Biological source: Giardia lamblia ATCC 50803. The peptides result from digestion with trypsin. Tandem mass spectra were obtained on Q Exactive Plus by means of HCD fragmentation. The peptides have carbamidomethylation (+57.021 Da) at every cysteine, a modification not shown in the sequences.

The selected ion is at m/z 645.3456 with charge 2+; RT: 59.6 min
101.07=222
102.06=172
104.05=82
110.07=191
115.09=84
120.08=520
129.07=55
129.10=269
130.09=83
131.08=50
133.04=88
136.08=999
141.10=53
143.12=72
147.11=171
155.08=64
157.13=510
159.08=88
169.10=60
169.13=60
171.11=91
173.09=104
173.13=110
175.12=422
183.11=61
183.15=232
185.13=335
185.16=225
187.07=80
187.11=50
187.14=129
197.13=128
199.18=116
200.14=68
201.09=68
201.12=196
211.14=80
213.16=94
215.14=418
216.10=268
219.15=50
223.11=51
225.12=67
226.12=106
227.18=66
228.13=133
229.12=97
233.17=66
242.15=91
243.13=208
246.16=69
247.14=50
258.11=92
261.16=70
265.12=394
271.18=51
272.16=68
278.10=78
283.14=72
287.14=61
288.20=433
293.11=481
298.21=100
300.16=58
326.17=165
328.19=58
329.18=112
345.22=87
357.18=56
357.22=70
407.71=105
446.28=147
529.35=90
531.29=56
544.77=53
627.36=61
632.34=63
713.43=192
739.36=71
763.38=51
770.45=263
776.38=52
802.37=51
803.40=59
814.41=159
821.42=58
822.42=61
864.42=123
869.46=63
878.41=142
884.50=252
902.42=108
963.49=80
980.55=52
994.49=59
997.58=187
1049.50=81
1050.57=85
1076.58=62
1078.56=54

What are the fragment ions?
102.06 → Imm-E
136.08 → Imm-Y
175.12 → y1
226.12 → internal GPA
246.16 → y2
265.12 → a2
293.11 → b2
357.18 → internal ELN
357.22 → y7²⁺
446.28 → y4
713.43 → y7
770.45 → y8
884.50 → y9
980.55 → y10-NH3
997.58 → y10

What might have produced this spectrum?
YELNGPAVSIAR (secure, 99%)

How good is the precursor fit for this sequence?
The m/z calculates to 645.3461, so the error is -0.7 ppm.